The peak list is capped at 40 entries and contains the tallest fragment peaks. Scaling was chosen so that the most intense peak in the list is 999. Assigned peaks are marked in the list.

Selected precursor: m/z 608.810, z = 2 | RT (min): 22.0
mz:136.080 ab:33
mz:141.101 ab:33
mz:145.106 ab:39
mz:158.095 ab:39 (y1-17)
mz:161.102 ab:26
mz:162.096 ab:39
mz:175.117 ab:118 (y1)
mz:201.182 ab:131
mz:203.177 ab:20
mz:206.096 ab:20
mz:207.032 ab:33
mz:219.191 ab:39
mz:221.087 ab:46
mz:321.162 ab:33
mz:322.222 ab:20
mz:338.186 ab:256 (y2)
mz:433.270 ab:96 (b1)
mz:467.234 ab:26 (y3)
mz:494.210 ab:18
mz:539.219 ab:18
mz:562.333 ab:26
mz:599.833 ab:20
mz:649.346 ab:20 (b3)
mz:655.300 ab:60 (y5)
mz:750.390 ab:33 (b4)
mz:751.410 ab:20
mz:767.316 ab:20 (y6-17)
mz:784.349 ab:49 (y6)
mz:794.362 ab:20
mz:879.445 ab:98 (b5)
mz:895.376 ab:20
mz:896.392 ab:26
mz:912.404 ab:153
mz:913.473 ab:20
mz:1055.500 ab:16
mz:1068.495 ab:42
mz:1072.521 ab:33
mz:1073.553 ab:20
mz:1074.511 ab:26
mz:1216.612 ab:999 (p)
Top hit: [iTRAQ8plex]-QESTEYR - 99%
Formula: C44[13C]7H81N14[15N]O19
Matched intensity: 65%
Backbone bonds with an ion: 6 of 6
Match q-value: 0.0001
Species: Homo sapiens
Neutral mass: 1215.605 Da
Order not fixed by the main ion series: none

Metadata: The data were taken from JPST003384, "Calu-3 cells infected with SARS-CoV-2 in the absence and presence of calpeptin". In terms of species, the sample is from Homo sapiens. Sample details: strain: Calu-3; material: cells. Protein cleavage by trypsin. Which instrument? TripleTOF 5600.